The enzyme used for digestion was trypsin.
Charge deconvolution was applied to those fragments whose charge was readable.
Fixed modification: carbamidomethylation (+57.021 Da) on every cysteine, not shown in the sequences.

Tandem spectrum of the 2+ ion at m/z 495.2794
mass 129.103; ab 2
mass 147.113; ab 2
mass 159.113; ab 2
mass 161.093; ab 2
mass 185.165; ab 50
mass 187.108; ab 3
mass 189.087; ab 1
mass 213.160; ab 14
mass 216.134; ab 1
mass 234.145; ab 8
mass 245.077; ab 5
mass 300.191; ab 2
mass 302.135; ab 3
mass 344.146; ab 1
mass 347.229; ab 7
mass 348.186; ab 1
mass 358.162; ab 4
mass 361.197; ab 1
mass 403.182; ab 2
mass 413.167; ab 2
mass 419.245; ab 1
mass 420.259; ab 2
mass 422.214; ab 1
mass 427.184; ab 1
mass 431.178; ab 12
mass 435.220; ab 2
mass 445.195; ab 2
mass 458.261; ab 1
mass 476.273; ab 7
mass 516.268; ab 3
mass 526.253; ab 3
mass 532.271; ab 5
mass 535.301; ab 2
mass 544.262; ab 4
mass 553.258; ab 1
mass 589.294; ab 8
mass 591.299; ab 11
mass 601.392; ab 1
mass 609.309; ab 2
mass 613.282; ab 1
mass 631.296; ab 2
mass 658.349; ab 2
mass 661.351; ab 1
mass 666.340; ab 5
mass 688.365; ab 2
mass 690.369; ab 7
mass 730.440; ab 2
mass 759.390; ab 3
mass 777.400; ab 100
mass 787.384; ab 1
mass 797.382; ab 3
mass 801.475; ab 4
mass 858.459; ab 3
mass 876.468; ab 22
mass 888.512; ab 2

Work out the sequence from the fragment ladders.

The precursor at m/z 495.2794, charge 2+, has a neutral mass of 988.544 Da.

y-ion series, C-terminus onward, starting at 19.018 (water plus a proton):
y1 147.113: +128.095 = K
y2 234.145: +87.032 = S
y3 347.229: +113.084 = L/I
y4 476.273: +129.044 = E
y5 591.299: +115.026 = D
y6 690.369: +99.070 = V
y7 777.400: +87.031 = S
y8 876.468: +99.068 = V
Remainder from the last y ion to MH+: 113.08 = L/I

b ladder, read from the N-terminal end, beginning with a proton (1.007):
b2 213.160: +212.153 = perhaps L/I + V (order unknown)
b3 300.191: +87.031 = S

Matched to IVSVDELSK, 988.544 Da calc. Telling L from I takes more than these masses.

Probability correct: 0.99
Assigned peaks: y1-H2O (129.10); y1 (147.11); int(VS-CO) (159.11); a2 (185.17); int(VS) (187.11); b2 (213.16); y2-H2O (216.13); y2 (234.15); int(DE) (245.08); b3 (300.19); int(SVD) (302.14); int(VDE) (344.15); y3 (347.23); int(DEL) (358.16); int(SVDE) (431.18); int(DELS) (445.20); y4-H2O (458.26); y4 (476.27); y5 (591.30); y6 (690.37); y7-H2O (759.39); y7 (777.40); y8-H2O (858.46); y8 (876.47)